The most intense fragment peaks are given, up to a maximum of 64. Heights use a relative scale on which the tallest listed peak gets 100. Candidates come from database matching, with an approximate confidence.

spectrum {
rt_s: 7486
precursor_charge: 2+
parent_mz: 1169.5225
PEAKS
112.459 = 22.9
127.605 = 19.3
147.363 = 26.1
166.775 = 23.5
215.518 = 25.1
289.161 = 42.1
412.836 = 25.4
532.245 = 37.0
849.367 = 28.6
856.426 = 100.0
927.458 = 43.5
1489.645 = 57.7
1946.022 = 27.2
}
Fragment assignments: y2 (289.16); y4 (532.25); y7 (856.43); y8 (927.46); y14 (1489.65); b8 (849.37)
Candidate sequences:
1) YGQDATNVGDEGGFAPNIQDNR (0.60)

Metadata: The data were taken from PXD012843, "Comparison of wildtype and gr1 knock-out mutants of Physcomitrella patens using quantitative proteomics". Sample origin: Physcomitrium patens. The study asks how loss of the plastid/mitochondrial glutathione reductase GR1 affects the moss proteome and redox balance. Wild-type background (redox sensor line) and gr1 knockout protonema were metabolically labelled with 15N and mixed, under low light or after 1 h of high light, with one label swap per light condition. 15N metabolic labelling of protonema, mill homogenisation, SDS extraction, FASP tryptic digestion; nanoLC C18 50 cm gradient on Q Exactive Plus, positive mode, top-12 HCD data-dependent acquisition. Recorded for this sample: material: protonema; treatment: low light; mixed genotypes: wild type background (plastid roGFP2 sensor line) and gr1 knockout. Digest: trypsin. Acquired with HCD fragmentation.